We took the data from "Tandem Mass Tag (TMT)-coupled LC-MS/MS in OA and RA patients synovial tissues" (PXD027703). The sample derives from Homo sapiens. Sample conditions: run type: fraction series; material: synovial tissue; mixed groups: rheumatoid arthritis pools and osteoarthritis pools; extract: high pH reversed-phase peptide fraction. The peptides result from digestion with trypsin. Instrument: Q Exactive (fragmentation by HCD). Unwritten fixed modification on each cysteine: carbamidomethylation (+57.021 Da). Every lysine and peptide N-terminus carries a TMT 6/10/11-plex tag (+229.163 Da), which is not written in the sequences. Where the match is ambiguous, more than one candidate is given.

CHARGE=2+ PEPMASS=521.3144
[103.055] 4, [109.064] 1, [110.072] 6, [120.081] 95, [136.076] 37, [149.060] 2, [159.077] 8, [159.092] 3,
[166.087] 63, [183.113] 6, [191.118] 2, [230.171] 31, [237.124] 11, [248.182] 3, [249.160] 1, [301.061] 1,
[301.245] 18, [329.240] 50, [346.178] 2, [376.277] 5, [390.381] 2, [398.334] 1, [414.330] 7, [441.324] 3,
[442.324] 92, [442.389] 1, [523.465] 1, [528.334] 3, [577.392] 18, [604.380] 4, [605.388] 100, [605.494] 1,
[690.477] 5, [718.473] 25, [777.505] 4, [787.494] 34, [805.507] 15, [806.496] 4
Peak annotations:
120.081,imm. F
136.076,imm. Y
159.077,internal-SA
166.087,y1
230.171,cleaved tag
237.124,y2
301.245,a1
329.240,b1
414.330,a2
442.324,b2
577.392,a3
605.388,b3
690.477,a4
718.473,b4
777.505,a5
787.494,b5-H2O
805.507,b5
Putative IDs: {"VLYLSAF": 0.99}
PTMs: only the fixed ones; Backbone bonds with an ion: 6 of 6; Protein's organism: Homo sapiens; Neutral mass: 1040.614 Da; Cleavage: one end was not made by the enzyme